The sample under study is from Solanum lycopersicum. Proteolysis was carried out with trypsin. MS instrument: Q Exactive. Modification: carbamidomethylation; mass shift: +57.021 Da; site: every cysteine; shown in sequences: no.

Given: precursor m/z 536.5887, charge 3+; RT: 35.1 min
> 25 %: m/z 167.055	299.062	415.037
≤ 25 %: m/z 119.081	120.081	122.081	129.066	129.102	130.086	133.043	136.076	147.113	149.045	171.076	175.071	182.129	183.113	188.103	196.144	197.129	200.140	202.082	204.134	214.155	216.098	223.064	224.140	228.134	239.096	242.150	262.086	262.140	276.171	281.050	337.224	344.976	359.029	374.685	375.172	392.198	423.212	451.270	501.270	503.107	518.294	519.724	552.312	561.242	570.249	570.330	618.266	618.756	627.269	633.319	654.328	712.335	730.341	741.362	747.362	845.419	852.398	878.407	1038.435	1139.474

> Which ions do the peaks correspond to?
147.113 y1 +K; 262.140 y2 +D; 518.294 y4 +QK; 633.319 y5 +D; 747.362 y6 +N; 878.407 y7 +M; 1038.435 y8 +C; 519.724 y8²⁺; 1139.474 y9 +T; 570.249 y9²⁺; 627.269 y10²⁺ +N; 242.150 b2 +QI; 570.330 b5 +INT; 129.102 y1-H2O; 130.086 y1-NH3; 501.270 y4-NH3; 561.242 y9-H2O²⁺; 618.266 y10-H2O²⁺; 618.756 y10-NH3²⁺; 224.140 b2-H2O; 337.224 b3-H2O; 451.270 b4-H2O; 552.312 b5-H2O; 712.335 b6-H2O; 214.155 a2; 133.043 imm C(cam)

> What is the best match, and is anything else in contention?
1. QIINTCMNDQKDK (99%)

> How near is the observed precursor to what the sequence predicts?
m/z (calc) = 536.5887; error = 0.0 ppm.

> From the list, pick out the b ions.
b2 and b5.

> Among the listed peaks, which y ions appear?
y1, y2, y4, y5, y6, y7, y8, y9 and y10.